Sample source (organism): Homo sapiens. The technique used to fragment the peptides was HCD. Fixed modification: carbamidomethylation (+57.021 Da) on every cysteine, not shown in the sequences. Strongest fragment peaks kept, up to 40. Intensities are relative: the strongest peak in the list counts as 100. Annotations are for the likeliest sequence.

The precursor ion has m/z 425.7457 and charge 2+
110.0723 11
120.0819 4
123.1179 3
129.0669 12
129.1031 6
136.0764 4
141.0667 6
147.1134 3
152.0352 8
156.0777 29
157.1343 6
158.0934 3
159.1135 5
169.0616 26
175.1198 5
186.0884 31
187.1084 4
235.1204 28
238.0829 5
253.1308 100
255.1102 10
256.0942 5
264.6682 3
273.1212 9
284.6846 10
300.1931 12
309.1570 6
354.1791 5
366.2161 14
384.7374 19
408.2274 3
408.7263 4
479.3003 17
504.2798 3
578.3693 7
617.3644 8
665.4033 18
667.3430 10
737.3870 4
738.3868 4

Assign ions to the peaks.
156.08 is y1 +H | 253.13 is y2 +P | 366.22 is y3 +L | 479.30 is y4 +I | 578.37 is y5 +V | 665.40 is y6 +S | 186.09 is b2 +GQ | 273.12 is b3 +S | 235.12 is y2-H2O | 169.06 is b2-NH3 | 255.11 is b3-H2O | 256.09 is b3-NH3 | 354.18 is b4-H2O | 158.09 is a2 | 159.11 is internal-SV-CO | 187.11 is internal-SV | 300.19 is internal-SVI | 110.07 is imm(H)

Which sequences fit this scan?
GQSVILPH
Confidence: 99%

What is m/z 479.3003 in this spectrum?
The ion at m/z 479.3003 is y4, corresponding to the last 4 residues (ILPH), charge 1+.

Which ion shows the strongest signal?
mz=253.1308; ion=y2; description=the last 2 residues (PH), charge 1+

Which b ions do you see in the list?
b2 and b3.

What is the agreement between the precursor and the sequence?
From the calculated m/z, 425.7427, an error of +7.0 ppm follows.